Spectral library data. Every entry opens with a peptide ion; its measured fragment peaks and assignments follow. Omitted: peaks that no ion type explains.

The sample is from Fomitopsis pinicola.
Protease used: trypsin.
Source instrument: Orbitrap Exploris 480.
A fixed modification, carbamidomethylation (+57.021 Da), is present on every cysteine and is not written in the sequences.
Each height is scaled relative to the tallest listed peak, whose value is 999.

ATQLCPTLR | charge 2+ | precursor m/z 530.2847
133.043 224 Imm-C(cam)
145.097 266 a2
155.081 391 b2-18
173.093 191 b2
175.119 304 y1
283.140 352 b3-18
301.150 194 b3
435.236 237 y7-18^2
486.304 897 y4
646.334 999 y5
759.417 964 y6
870.445 167 y7-17
887.486 552 y7
Confidence: secure, 99%

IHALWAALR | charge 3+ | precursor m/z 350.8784
159.092 999 Imm-W
175.119 593 y1
251.150 483 b2
288.206 398 y2
322.187 854 b3
359.240 840 y3
430.278 827 y4
Confidence: secure, 99%